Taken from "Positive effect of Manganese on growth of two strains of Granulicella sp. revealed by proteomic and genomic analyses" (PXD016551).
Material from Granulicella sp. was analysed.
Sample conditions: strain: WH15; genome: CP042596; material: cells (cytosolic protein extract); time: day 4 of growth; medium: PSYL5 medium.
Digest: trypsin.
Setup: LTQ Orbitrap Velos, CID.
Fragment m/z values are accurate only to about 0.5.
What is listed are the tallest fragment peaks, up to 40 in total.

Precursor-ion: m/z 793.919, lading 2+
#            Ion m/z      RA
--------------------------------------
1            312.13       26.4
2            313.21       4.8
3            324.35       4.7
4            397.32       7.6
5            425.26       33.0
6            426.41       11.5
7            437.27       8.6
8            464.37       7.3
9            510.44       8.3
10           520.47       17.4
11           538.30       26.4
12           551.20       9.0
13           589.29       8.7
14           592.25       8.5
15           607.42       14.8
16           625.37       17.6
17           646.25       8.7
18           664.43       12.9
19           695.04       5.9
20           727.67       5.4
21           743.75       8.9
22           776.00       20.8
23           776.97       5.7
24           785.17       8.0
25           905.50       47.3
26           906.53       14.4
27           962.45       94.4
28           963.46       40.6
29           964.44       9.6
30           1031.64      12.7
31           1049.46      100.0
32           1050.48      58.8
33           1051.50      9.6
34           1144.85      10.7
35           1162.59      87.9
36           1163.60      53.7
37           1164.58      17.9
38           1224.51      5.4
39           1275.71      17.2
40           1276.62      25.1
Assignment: TPLIISGPTDQTTDK
Probability: 99%
Close rivals: none close
PTMs: none
Measured neutral mass: 1585.823 Da
Order taken from the database: T1-P2, P8-D10, T13-K15
Annotated peaks:
312.13 b3
397.32 a4
425.26 b4
426.41 b4 13C
464.37 y4
510.44 a5
520.47 b5-H2O
538.30 b5
592.25 y5
607.42 b6-H2O
625.37 b6
664.43 b7-H2O
695.04 y13++
785.17 precursor-H2O++
905.50 y8
906.53 y8 13C
962.45 y9
963.46 y9 13C
1049.46 y10
1050.48 y10 13C
1162.59 y11
1163.60 y11 13C
1224.51 b12
1275.71 y12